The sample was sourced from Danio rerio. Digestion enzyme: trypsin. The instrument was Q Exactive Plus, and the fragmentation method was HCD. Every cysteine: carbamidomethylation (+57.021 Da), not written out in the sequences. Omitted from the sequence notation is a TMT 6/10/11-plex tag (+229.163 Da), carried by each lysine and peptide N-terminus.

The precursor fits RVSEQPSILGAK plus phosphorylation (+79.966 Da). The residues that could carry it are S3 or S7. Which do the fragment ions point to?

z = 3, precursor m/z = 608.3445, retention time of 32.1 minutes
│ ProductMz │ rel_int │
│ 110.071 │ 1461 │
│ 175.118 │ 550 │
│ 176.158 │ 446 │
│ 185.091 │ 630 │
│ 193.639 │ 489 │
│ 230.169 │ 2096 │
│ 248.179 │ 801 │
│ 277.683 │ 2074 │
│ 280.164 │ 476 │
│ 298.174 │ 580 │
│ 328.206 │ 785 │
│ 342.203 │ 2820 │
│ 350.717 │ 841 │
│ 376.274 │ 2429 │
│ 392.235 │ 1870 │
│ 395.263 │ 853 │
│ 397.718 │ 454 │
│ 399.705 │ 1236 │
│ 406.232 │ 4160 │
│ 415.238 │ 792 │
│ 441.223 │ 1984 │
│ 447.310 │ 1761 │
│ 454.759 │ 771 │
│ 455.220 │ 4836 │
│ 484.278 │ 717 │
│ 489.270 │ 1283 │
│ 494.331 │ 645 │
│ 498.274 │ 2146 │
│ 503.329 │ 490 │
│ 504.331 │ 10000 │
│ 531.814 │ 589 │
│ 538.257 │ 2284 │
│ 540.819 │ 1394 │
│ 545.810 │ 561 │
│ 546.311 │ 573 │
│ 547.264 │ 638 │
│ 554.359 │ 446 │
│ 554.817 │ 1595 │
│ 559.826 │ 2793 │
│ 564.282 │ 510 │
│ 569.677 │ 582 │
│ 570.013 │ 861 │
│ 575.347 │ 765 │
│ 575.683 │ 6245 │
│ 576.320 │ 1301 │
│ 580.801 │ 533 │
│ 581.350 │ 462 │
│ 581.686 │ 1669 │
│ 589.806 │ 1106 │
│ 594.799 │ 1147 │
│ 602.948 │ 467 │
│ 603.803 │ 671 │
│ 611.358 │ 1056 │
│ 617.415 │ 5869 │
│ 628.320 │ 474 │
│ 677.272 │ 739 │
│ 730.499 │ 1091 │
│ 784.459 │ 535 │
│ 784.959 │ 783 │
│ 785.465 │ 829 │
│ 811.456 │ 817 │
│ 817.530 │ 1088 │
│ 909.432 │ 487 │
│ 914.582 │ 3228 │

Position of the modification: S3. Written out: RVS[+79.9663]EQPSILGAK. A modification at S3 accounts for b5++ at 455.220, y6 at 817.530 and y7 at 914.582, whereas one at S7 does not.

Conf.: 99%
What each peak is: 504.331 = y3; 575.683 = prec-H3PO4+++; 617.415 = y4; 455.220 = b5++; 406.232 = b5-H3PO4++; 914.582 = y7; 342.203 = b4-H3PO4++; 376.274 = y1; 538.257 = b7-H2O++; 498.274 = b7-H3PO4++; 230.169 = cleaved tag; 277.683 = b3-H3PO4++; 447.310 = y2; 554.817 = b8-H3PO4++; 594.799 = b8-H2O++; 730.499 = y5; 817.530 = y6; 611.358 = b9-H3PO4++; 811.456 = b5-H3PO4; 454.759 = b6-H3PO4++; 603.803 = b8++; 547.264 = b7++; 185.091 = internal PS; 298.174 = internal PSI; 193.639 = b1++; 909.432 = b5; 280.164 = internal PSI-H2O; 554.359 = b3-H3PO4